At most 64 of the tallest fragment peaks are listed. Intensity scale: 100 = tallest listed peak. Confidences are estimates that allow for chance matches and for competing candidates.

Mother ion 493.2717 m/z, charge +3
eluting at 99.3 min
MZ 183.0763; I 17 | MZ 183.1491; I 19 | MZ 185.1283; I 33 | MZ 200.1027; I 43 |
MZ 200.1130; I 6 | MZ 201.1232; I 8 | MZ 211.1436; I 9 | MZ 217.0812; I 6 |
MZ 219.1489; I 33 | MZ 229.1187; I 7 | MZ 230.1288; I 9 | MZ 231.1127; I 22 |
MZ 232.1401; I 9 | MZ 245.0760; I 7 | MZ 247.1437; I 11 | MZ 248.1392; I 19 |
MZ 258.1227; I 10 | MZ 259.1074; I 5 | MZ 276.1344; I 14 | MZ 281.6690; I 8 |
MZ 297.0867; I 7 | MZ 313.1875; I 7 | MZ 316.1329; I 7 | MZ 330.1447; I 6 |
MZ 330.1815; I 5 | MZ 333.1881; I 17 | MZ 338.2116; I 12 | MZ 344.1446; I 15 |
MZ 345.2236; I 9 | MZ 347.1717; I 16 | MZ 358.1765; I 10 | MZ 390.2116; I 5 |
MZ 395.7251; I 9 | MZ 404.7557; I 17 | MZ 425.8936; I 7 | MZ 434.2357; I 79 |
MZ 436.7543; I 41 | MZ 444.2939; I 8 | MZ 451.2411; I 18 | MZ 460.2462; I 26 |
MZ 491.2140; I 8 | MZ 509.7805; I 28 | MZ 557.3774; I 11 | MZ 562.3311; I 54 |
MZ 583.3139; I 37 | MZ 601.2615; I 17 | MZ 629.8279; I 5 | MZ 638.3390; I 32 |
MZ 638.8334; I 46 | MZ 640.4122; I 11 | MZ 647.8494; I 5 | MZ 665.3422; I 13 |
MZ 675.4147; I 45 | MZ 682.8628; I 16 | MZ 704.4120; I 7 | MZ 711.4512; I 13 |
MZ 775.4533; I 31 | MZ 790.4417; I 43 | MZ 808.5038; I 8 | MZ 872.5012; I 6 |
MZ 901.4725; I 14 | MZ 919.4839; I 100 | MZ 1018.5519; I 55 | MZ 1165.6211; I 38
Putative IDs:
* IAQFVEDLKTTGR (confident)
Elemental formula: C65H108N18O21
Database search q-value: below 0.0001
Source protein: Phosphofructokinase (pfk-1, Q8KC23)
Species: Chlorobaculum tepidum
Precursor neutral mass: 1476.793 Da
Residues whose order the peaks leave open: G12-R13
Assigned peaks: b2+ (185.1283) | int(AQ) (200.1027) | int(VE-CO) (201.1232) | int(ED-CO) (217.0812) | int(FV-CO) (219.1489) | int(VE) (229.1187) | y2+ (232.1401) | int(ED) (245.0760) | int(FV) (247.1437) | int(QF-CO) (248.1392) | int(QF) (276.1344) | y5++ (281.6690) | b3+ (313.1875) | y3+ (333.1881) | y6++ (338.2116) | int(VED) (344.1446) | int(AQF) (347.1717) | y7++ (395.7251) | y4+ (434.2357) | y8-H2O++ (451.2411) | y8++ (460.2462) | int(FVED) (491.2140) | y9++ (509.7805) | y5+ (562.3311) | y10++ (583.3139) | y11-H2O++ (638.3390) | y11-NH3++ (638.8334) | y6+ (675.4147) | y12++ (682.8628) | y7+ (790.4417) | y8-H2O+ (901.4725) | y8+ (919.4839) | y9+ (1018.5519) | y10+ (1165.6211)
Probably co-isolated: IPAM(ox)LVIGR, charge 2, m/z 493.30; its peaks: b2+ (211.1436) | y3+ (345.2236) | y4+ (444.2939) | y5+ (557.3774) | y6+ (704.4120) | y7+ (775.4533) | y8+ (872.5012)

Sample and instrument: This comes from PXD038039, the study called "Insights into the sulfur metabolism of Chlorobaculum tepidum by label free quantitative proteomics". This one is from Chlorobaculum tepidum TLS. Sample conditions: material: whole cell lysate; time: 40 hours post incubation. Cleavage enzyme: trypsin. The experiment used HCD for fragmentation.